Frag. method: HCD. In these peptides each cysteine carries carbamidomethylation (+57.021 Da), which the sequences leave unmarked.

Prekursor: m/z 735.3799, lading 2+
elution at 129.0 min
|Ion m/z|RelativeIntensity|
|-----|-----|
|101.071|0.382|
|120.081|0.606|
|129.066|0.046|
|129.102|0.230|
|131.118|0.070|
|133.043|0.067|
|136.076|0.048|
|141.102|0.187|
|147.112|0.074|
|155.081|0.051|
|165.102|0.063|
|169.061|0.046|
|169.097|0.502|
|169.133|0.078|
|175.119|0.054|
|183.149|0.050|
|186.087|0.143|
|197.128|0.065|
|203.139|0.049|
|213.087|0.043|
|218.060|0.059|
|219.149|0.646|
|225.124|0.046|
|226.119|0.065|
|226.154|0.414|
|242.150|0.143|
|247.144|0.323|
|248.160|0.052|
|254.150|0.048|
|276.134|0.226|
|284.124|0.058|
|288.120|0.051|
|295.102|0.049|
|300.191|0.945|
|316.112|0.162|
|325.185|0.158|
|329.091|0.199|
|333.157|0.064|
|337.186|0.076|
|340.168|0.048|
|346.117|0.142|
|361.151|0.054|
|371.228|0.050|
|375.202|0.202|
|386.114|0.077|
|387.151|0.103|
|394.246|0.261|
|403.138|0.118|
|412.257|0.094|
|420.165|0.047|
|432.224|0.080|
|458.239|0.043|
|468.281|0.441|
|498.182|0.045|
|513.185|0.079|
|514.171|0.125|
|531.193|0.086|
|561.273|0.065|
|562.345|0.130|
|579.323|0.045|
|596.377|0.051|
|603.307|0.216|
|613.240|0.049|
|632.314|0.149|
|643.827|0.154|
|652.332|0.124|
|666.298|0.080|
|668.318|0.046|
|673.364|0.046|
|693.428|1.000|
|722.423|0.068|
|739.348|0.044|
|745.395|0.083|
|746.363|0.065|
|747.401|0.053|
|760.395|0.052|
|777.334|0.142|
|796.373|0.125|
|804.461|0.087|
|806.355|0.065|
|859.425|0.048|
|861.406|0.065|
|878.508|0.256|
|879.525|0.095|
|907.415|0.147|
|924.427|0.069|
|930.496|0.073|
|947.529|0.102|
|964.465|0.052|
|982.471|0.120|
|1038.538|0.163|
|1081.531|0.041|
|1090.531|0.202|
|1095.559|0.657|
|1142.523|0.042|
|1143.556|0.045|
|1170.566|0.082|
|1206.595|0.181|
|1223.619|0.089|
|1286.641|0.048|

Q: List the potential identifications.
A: VFQGCGQPKPAPAL
How sure: 0.99
Runners-up: none found

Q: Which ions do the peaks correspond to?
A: immonium Q (101.071) | immonium F (120.081) | immonium C(cam) (133.043) | internal-PA-CO (141.102) | internal-PA (169.097) | internal-QG (186.087) | y2 (203.139) | internal-GC (218.060) | a2 (219.149) | internal-QP (226.119) | internal-PK (226.154) | b2 (247.144) | internal-FQ (276.134) | y3 (300.191) | internal-FQG (333.157) | internal-PAPA (337.186) | internal-QGC (346.117) | y4 (371.228) | b3 (375.202) | internal-PKPA (394.246) | internal-QGCG (403.138) | b4 (432.224) | y5 (468.281) | y6 (596.377) | y7 (693.428) | b7 (777.334) | y8-NH3 (804.461) | y9 (878.508) | y10 (1038.538) | b10-H2O (1081.531) | y11 (1095.559) | b11 (1170.566) | y12-NH3 (1206.595) | y12 (1223.619)

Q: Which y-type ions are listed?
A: y2, y3, y4, y5, y6, y7, y9, y10, y11 and y12.

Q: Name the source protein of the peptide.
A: Glypican-6 (GPC6, Q9Y625), residues 337 to 350.

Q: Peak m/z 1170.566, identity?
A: Ion: b11. m/z: 1170.566. Corresponds to the first 11 residues (VFQGCGQPKPA), charge 1+.

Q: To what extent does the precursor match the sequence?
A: Theoretical m/z = 735.3821, thus error = -3.0 ppm.